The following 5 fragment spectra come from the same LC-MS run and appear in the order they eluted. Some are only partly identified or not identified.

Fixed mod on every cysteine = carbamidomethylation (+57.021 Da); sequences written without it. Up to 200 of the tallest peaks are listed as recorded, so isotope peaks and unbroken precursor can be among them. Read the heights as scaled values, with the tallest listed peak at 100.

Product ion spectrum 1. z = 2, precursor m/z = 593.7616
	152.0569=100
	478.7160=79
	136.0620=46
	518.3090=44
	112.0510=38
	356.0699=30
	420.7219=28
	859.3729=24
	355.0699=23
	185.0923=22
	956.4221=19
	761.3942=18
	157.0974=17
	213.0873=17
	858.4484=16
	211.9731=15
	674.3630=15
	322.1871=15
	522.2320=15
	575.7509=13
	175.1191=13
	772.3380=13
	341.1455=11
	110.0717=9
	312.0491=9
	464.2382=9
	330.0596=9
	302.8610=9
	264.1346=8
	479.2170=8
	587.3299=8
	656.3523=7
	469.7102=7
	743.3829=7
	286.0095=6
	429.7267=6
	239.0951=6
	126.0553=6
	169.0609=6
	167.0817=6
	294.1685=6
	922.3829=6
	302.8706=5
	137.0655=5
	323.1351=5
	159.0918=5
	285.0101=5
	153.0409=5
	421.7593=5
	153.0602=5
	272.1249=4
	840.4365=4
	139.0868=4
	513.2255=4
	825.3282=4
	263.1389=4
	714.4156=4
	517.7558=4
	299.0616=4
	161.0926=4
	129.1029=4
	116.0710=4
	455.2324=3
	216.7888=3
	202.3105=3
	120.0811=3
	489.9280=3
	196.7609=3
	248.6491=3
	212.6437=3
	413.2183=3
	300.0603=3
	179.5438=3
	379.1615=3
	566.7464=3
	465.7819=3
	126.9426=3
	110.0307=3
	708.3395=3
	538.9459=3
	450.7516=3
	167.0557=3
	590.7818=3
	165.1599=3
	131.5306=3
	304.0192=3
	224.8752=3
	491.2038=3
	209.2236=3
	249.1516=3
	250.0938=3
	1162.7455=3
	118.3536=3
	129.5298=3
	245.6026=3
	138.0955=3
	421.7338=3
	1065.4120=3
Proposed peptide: [+42.0106]-TSPSSS[+79.9663]PVFR - firm
PTMs: acetylation on the N-terminus and phosphorylation on S6 | Monoisotopic mass: 1185.5067 Da | Precursor error: +1.6 ppm | Cleavages seen: 7 of 9
Explained peaks:
116.07: a1
120.08: imm F
175.12: y1
213.09: b2-H2O
272.12: SPS internal
294.17: y5-H3PO4(2+)
322.19: y2
429.73: y8-H3PO4(2+)
469.71: y8-H2O(2+)
478.72: y8(2+)
479.22: y8(2+) M+1
513.23: y9-H2O(2+)
518.31: y4
522.23: y9(2+)
587.33: y5-H3PO4
674.36: y6-H3PO4
761.39: y7-H3PO4
772.34: y6
858.45: y8-H3PO4
859.37: y7
956.42: y8

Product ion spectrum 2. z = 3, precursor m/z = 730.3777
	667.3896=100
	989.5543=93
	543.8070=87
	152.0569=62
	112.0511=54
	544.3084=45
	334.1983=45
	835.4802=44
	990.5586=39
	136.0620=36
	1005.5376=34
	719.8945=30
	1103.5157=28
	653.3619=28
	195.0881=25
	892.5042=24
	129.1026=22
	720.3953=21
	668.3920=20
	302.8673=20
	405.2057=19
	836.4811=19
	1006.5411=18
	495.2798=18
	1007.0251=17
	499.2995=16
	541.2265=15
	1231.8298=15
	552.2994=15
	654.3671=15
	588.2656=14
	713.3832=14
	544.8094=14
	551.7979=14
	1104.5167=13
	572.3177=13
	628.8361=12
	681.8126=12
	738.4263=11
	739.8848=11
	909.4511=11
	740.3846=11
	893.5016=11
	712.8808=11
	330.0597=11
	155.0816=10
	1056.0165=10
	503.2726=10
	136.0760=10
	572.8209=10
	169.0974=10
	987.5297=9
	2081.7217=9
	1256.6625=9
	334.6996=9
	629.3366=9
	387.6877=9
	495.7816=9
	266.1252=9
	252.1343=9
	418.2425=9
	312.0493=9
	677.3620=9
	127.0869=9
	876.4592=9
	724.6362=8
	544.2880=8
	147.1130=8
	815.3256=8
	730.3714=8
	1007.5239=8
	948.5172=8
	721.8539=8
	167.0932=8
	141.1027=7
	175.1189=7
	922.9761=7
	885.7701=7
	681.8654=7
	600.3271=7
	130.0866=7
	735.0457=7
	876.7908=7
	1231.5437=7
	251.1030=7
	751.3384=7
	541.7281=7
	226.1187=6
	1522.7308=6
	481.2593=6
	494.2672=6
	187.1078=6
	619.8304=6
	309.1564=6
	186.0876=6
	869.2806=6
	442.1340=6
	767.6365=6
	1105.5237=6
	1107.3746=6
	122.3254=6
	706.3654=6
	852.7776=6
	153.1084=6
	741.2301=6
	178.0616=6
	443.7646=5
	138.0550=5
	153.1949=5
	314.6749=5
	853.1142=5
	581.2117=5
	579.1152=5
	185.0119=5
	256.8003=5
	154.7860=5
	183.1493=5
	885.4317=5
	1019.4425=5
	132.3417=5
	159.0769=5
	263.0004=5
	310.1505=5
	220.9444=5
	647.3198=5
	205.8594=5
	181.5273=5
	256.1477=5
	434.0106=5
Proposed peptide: KTSGPLS[+79.9663]PPTGPPGPAPAGPAVR - tentative / KTS[+79.9663]GPLSPPTGPPGPAPAGPAVR - speculative / KT[+79.9663]SGPLSPPTGPPGPAPAGPAVR - speculative
The site of the modification is ambiguous.
Explained peaks, taking the likeliest candidate:
127.09: GP-CO internal
141.10: PA-CO internal
155.08: GP internal
159.08: TG internal
169.10: PA internal
175.12: y1
226.12: GPA internal
252.13: GPP internal
309.16: GPPG internal
334.20: y7(2+)
334.70: y7(2+) M+1
418.24: y9(2+)
495.28: y11(2+)
495.78: y11(2+) M+1
499.30: y5
503.27: b11-H3PO4(2+)
543.81: y12(2+)
544.31: y12(2+) M+1
544.81: y12(2+) M+2
551.80: b12-H3PO4(2+)
552.30: b12-H3PO4(2+) M+1
572.32: y13(2+)
572.82: y13(2+) M+1
600.33: b13-H3PO4(2+)
628.84: b14-H3PO4(2+)
629.34: b14-H3PO4(2+) M+1
653.36: b7-H3PO4
654.37: b7-H3PO4 M+1
667.39: y7
668.39: y7 M+1
677.36: b15-H3PO4(2+)
712.88: b16-H3PO4(2+)
713.38: b16-H3PO4(2+) M+1
719.89: y16(2+)
720.40: y16(2+) M+1
730.37: parent(3+)
738.43: y8
751.34: b7
835.48: y9
836.48: y9 M+1
892.50: y10
893.50: y10 M+1
948.52: b10-H3PO4
989.55: y11
990.56: y11 M+1
1005.54: b11-H3PO4
1006.54: b11-H3PO4 M+1
1103.52: b11
1104.52: b11 M+1
1105.52: b11 M+2
1256.66: b14-H3PO4
1522.73: b16

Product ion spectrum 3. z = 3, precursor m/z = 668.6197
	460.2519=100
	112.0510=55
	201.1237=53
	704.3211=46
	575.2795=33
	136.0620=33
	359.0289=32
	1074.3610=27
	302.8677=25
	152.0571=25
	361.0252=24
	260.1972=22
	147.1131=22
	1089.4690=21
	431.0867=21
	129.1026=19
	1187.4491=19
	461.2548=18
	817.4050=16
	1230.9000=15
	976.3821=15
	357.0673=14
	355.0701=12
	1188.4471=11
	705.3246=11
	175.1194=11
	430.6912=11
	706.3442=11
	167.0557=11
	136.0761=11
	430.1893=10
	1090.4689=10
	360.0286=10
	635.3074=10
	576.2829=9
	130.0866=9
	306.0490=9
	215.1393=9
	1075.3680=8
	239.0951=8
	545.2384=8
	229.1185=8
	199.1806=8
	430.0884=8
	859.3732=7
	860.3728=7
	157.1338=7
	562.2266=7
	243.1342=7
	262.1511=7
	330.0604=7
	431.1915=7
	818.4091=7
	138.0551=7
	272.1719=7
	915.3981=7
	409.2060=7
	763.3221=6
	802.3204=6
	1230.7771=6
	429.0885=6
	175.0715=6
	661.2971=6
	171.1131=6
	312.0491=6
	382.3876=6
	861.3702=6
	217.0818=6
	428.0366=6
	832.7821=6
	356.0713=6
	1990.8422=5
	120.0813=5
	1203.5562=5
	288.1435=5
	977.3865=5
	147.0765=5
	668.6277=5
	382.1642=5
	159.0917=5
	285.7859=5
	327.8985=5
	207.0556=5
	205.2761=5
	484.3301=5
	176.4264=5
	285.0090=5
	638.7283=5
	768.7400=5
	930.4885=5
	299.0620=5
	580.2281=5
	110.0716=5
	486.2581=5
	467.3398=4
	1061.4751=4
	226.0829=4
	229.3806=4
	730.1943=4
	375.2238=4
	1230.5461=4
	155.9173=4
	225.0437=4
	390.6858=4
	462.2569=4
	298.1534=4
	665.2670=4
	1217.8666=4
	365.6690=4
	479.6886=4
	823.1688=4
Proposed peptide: SSSYHVS[+79.9663]MDLLEDPTSR - firm
PTMs: phosphorylation on S7 | Monoisotopic mass: 2002.8343 Da | Precursor error: +1.5 ppm | Cleavages seen: 10 of 16
Explained peaks:
110.07: imm H
136.08: imm Y
147.08: a2
175.07: b2
175.12: y1
262.15: y2
288.14: y5(2+)
409.21: y7(2+)
460.25: y4
461.25: y4 M+1
462.26: y4 M+2
545.24: b10-H3PO4(2+)
562.23: b5
575.28: y5
576.28: y5 M+1
661.30: b6
704.32: y6
705.32: y6 M+1
817.41: y7
818.41: y7 M+1
915.40: y15(2+)
930.49: y8
976.38: b9-H3PO4
977.39: b9-H3PO4 M+1
1074.36: b9
1075.37: b9 M+1
1089.47: b10-H3PO4
1090.47: b10-H3PO4 M+1
1187.45: b10
1188.45: b10 M+1

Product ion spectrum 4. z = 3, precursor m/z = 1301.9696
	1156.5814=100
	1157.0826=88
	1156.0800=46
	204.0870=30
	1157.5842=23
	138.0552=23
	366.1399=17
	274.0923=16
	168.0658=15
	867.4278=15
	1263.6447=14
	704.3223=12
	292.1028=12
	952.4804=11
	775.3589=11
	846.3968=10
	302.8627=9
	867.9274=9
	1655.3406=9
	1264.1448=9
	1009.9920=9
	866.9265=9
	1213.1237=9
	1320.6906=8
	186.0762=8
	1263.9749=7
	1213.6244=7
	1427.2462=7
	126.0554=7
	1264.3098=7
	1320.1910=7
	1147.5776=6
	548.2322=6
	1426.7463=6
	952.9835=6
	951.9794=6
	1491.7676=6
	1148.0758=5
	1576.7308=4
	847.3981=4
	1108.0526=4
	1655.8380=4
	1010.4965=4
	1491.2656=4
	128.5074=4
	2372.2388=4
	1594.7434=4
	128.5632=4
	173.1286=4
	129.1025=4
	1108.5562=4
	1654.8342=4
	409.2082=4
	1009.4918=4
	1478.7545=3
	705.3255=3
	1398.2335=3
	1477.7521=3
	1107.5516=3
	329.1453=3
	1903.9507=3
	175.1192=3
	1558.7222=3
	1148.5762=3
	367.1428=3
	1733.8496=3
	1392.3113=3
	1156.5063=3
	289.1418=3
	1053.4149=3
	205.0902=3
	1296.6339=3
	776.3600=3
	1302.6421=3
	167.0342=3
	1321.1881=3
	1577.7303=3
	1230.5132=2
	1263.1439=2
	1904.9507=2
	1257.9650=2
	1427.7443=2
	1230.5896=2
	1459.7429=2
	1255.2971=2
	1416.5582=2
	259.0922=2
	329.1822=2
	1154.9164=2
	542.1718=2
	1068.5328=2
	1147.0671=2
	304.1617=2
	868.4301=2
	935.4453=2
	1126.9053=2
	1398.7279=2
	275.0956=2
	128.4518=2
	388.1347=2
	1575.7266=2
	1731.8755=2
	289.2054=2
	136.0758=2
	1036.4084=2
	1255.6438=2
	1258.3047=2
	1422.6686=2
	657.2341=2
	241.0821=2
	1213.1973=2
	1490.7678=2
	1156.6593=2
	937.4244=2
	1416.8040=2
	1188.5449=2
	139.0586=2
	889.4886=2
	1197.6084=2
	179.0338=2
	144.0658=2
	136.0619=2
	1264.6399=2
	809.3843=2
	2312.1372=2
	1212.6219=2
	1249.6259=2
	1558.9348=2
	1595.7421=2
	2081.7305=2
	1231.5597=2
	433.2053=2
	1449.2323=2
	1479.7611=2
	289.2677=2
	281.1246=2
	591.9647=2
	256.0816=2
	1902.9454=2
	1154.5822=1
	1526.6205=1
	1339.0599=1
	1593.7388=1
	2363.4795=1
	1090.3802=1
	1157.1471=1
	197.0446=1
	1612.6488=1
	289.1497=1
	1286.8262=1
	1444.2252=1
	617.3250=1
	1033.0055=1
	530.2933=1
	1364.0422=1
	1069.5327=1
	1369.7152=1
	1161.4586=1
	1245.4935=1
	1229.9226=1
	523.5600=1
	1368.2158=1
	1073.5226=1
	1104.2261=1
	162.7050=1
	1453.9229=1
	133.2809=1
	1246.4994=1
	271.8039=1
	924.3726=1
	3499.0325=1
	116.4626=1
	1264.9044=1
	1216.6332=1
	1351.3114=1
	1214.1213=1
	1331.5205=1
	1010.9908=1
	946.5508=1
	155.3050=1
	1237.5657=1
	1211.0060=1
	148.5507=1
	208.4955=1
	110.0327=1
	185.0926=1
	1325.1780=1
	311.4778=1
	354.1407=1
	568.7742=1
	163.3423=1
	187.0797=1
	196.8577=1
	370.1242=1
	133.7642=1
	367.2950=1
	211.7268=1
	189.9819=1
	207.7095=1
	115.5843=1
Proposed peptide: SIQTS[+79.9663]PTEEGGVLTLPPVDGLPGRPPCPPGAESGPQTK - fair / SIQT[+79.9663]SPTEEGGVLTLPPVDGLPGRPPCPPGAESGPQTK - speculative
The site of the modification is ambiguous.
Explained peaks, taking the likeliest candidate:
129.10: y1-H2O
173.13: a2
329.18: b3
409.21: y8(2+)
530.29: y5
617.33: y6
866.93: y17(2+)
867.43: y17(2+) M+1
867.93: y17(2+) M+2
868.43: y17(2+) M+3
924.37: b8
951.98: y19(2+)
952.48: y19(2+) M+1
952.98: y19(2+) M+2
1009.49: y20(2+)
1053.41: b9
1068.53: y11
1069.53: y11 M+1
1107.55: y22(2+)
1108.05: y22(2+) M+1
1108.56: y22(2+) M+2
1147.07: y23-H2O(2+)
1156.08: y23(2+)
1156.58: y23(2+) M+1
1157.08: y23(2+) M+2
1157.58: y23(2+) M+3
1212.62: y24(2+)
1263.14: y25(2+)
1422.67: y14
1490.77: y30(2+)
1491.27: y30(2+) M+1
1491.77: y30(2+) M+2
1575.73: b15-H2O
1593.74: b15
1902.95: y19
1903.95: b19-H3PO4
1904.95: b19-H3PO4 M+1

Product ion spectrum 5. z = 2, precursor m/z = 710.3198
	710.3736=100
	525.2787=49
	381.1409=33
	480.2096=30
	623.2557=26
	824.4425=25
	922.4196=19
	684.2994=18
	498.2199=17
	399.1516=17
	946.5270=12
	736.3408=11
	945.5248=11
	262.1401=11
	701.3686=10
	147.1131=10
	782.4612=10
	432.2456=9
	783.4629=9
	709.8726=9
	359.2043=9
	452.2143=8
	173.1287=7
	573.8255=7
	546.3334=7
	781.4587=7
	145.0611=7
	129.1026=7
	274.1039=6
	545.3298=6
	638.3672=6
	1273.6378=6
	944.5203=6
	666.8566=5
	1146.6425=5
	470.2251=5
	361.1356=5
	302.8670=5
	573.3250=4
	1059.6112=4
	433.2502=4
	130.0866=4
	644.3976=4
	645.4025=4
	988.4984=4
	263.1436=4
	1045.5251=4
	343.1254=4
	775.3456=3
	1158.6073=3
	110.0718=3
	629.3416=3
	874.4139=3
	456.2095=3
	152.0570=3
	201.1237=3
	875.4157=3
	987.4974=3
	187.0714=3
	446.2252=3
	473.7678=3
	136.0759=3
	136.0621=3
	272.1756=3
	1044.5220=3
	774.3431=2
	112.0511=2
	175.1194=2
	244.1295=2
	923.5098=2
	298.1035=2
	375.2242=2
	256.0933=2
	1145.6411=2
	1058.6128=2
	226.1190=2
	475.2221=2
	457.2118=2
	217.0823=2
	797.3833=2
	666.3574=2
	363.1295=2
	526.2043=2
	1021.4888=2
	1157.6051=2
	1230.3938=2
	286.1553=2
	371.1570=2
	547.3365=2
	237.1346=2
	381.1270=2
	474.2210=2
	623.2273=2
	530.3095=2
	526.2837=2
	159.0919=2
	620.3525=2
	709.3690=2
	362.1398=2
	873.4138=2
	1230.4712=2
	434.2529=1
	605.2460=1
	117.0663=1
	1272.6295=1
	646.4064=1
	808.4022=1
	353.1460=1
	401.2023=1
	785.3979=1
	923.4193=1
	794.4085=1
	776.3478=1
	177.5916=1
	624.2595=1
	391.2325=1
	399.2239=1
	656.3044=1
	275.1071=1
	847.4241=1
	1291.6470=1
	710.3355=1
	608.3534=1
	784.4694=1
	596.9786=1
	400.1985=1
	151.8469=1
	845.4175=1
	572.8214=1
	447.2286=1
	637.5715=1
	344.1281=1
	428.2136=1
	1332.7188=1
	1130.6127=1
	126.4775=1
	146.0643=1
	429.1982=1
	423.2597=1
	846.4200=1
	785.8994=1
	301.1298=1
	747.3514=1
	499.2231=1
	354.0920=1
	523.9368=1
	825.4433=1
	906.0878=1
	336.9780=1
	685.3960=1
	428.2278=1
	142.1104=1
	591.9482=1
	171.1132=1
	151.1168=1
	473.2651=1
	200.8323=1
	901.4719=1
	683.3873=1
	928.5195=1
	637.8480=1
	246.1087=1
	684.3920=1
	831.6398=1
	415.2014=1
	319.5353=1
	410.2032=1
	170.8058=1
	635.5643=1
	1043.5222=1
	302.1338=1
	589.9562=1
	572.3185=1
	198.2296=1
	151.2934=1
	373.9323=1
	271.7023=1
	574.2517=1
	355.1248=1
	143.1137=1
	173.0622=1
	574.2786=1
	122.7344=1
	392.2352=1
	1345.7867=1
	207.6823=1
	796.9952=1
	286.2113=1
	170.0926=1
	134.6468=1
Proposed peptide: [-17.0265]-QDATVWIPS[+79.9663]PSR - firm
PTMs: cyclisation to pyroglutamate on the N-terminus and phosphorylation on S9 | Monoisotopic mass: 1418.6231 Da | Precursor error: +1.3 ppm | Cleavages seen: 8 of 11
Explained peaks:
159.09: imm W
173.13: TV-CO internal
175.12: y1
187.07: DA internal
201.12: TV internal
286.16: VW internal
298.10: b3
359.20: y3
371.16: a4
381.14: b4-H2O
399.15: b4
428.23: y4-H3PO4
470.23: a5
480.21: b5-H2O
498.22: b5
499.22: b5 M+1
525.28: y5-H3PO4
526.20: y4
526.28: y5-H3PO4 M+1
605.25: y5-H2O
623.26: y5
624.26: y5 M+1
638.37: y6-H3PO4
656.30: a6
684.30: b6
736.34: y6
797.38: b7
824.44: y7-H3PO4
825.44: y7-H3PO4 M+1
922.42: y7
923.42: y7 M+1
923.51: y8-H3PO4
1021.49: y8

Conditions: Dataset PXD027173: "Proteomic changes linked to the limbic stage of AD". The sample material stems from Homo sapiens. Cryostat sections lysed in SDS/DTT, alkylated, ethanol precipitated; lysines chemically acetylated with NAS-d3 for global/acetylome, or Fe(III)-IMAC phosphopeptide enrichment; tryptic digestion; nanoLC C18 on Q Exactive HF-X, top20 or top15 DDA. Recorded for this sample: material: brain tissue, entorhinal cortex; clinical group: Alzheimer's disease (Braak stage III-IV); extract: Fe(III)-IMAC phosphopeptide enrichment. The digestion used trypsin. These are HCD spectra.